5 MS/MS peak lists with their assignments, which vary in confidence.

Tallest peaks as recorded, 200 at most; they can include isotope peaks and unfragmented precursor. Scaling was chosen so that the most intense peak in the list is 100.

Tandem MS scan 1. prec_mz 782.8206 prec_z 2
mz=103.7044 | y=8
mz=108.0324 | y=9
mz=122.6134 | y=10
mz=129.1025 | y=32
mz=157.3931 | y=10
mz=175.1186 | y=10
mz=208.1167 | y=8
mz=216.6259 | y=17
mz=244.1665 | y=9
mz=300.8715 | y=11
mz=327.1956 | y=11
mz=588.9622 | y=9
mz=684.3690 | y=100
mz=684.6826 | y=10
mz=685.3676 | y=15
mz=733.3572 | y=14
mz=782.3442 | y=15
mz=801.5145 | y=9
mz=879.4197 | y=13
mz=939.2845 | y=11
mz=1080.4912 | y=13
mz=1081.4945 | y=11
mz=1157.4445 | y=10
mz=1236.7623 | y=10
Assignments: none made
Top hit: unassigned

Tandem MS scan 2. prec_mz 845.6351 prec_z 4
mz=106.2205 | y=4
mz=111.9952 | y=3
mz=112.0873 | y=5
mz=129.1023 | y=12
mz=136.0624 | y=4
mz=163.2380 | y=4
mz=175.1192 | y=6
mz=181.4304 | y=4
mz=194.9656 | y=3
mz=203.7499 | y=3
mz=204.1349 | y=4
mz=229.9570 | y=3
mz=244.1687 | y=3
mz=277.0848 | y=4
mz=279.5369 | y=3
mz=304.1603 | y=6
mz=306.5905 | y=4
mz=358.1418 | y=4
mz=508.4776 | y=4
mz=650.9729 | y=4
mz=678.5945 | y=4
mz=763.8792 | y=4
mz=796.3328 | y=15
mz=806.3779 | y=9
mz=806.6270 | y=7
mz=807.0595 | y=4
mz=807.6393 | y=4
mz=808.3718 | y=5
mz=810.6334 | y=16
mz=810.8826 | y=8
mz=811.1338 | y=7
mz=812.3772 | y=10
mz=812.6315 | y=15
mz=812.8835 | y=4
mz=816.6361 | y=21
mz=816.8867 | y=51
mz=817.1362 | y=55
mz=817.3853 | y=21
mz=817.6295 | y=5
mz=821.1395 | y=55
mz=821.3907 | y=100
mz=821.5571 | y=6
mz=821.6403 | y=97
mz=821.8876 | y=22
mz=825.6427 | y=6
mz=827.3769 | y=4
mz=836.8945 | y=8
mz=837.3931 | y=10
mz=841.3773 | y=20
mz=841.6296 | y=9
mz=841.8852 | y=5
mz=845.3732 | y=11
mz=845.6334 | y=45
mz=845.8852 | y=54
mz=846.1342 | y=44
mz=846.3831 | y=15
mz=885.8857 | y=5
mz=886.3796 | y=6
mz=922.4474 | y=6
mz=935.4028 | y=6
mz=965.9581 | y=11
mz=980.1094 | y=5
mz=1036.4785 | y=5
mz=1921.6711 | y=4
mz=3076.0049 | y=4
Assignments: none made
Top hit: unknown

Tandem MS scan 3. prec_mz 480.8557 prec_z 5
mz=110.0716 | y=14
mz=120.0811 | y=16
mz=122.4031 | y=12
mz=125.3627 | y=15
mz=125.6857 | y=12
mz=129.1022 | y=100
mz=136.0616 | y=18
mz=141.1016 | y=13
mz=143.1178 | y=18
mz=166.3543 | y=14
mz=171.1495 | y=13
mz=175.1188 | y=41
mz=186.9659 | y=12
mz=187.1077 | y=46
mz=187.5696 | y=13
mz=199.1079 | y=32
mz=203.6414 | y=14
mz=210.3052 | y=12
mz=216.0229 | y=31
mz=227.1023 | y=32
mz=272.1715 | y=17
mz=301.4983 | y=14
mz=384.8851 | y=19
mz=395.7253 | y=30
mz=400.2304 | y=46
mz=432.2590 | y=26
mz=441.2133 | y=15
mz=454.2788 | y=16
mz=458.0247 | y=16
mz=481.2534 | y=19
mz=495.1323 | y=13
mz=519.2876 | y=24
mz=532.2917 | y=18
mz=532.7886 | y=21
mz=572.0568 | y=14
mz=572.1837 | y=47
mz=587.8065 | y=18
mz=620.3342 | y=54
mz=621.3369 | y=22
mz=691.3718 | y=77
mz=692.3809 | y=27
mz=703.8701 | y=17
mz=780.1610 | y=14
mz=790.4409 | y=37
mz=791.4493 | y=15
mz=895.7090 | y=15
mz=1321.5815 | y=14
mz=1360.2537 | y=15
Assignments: none made
Top hit: unassigned

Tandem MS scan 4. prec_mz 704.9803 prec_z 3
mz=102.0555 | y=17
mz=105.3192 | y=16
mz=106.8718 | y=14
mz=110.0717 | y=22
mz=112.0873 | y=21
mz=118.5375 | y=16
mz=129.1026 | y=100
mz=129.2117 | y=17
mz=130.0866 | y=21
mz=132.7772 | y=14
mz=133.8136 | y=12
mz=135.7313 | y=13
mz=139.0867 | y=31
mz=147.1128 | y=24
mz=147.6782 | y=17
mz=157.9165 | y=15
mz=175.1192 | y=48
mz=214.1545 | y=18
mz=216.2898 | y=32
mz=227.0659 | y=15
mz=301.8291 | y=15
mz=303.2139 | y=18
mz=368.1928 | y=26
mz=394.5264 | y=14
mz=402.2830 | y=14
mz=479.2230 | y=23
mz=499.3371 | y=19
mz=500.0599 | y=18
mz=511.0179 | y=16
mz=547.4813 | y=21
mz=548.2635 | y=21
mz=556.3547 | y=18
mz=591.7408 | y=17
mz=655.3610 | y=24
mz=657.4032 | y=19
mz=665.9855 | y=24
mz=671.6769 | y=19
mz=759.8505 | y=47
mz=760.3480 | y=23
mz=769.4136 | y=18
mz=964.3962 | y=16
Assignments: none made
Top hit: unassigned

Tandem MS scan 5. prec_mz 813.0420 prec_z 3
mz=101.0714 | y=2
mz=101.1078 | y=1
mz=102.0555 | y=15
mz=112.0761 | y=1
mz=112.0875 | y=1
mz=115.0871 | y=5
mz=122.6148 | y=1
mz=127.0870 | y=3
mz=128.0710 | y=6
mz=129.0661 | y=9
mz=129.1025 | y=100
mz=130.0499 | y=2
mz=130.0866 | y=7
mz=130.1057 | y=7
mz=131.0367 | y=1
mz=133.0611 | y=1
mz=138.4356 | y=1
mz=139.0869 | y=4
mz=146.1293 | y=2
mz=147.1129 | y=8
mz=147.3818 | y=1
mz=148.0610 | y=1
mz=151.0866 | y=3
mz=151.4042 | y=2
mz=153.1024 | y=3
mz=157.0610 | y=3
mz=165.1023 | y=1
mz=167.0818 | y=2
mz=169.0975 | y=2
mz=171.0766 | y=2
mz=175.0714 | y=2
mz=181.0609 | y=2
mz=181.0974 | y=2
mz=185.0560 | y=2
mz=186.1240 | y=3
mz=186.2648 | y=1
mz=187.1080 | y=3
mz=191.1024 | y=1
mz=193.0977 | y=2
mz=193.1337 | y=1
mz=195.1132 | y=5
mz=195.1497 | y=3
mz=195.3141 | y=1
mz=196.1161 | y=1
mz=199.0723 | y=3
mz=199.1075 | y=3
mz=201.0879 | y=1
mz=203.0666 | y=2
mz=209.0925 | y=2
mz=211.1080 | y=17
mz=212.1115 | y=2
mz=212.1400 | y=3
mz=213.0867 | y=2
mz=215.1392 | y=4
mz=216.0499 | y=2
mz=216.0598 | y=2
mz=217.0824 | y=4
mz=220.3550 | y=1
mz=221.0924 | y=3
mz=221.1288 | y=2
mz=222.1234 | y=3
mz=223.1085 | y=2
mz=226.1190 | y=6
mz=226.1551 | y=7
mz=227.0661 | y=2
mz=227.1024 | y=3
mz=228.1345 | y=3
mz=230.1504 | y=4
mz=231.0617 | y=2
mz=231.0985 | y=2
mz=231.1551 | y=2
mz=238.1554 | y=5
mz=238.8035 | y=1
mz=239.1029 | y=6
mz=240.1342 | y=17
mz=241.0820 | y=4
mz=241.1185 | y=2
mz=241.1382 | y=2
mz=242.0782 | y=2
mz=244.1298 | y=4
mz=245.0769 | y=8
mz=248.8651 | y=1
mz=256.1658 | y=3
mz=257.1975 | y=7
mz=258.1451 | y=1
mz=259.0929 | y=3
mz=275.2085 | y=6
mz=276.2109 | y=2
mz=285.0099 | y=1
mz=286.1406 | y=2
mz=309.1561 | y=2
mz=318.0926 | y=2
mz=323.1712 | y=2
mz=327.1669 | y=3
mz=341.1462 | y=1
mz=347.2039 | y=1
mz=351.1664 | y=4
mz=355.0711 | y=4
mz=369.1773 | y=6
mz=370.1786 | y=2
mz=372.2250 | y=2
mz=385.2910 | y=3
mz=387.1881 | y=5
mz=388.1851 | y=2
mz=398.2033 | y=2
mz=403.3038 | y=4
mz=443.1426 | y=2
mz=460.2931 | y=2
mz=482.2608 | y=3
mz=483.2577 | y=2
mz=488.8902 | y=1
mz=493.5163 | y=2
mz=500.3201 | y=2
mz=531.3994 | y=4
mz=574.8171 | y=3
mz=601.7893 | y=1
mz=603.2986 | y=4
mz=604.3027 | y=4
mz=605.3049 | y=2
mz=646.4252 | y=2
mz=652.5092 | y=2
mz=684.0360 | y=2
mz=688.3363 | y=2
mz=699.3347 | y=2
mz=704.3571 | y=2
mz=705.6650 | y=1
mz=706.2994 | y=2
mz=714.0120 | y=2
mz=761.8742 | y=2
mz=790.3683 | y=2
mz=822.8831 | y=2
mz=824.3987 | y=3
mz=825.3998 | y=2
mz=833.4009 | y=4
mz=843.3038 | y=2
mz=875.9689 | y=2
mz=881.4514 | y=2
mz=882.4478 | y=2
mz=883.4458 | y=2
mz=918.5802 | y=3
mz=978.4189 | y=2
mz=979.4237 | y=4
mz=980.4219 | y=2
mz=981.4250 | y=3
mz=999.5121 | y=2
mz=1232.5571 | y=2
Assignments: none made
Top hit: not identified

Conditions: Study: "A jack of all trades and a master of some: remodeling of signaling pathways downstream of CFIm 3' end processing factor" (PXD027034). Sample organism: Homo sapiens. These spectra were measured on Q Exactive HF.